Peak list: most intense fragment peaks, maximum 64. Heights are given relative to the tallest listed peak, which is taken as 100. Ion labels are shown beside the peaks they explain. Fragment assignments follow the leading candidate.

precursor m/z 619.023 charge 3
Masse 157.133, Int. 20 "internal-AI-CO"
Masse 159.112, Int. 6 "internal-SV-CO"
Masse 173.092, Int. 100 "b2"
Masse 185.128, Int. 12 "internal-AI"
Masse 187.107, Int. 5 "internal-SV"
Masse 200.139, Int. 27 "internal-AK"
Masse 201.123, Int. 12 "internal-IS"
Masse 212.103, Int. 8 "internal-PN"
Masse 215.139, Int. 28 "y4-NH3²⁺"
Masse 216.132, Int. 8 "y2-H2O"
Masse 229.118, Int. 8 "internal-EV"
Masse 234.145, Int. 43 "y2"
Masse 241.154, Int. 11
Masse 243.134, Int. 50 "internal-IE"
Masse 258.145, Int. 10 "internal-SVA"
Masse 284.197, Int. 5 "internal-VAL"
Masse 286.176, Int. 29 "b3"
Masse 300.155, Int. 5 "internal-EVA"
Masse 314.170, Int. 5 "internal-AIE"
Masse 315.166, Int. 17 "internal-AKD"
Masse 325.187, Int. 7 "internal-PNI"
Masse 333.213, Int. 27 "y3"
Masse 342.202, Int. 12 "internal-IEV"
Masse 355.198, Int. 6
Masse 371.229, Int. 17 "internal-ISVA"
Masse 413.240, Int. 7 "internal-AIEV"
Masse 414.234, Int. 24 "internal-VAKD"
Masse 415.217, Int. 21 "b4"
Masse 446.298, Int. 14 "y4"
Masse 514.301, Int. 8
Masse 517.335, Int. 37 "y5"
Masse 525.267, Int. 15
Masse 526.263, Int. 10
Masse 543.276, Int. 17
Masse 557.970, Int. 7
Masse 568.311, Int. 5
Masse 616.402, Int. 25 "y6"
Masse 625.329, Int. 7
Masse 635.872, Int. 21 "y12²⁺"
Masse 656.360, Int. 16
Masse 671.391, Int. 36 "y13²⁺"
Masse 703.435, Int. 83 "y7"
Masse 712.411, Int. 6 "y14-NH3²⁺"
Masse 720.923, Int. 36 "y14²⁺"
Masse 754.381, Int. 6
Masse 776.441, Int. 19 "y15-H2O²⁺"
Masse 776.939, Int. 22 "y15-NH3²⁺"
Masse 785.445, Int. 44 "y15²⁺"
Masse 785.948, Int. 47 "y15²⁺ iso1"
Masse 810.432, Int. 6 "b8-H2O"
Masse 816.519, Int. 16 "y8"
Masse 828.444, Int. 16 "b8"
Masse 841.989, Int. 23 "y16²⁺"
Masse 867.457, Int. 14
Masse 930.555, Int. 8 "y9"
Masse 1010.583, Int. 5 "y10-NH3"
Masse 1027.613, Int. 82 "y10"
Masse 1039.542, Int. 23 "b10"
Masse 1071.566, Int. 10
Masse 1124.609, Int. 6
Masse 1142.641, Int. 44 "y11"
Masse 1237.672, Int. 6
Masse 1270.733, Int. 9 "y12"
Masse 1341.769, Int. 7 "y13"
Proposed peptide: TAIEVAKDPNISVALVSK
Est. probability: 99%
Modifications: none
Elemental formula: C82H143N21O27
Calculated mass: 1854.0462 Da
Bonds covered: 15 of 17
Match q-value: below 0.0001
Residues the ladder does not order: T1-A2, S17-K18

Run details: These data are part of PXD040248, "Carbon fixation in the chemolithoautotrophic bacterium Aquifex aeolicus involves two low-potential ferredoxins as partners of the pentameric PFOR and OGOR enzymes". The sample analysed here came from Aquifex aeolicus. Sample details: strain: VF5; material: cells; medium: SME mineral medium with H2/CO2 and thiosulfate; time: late exponential phase; extract: soluble fraction. The peptides come from proteins digested with trypsin. Spectra from Q Exactive, fragmentation method HCD.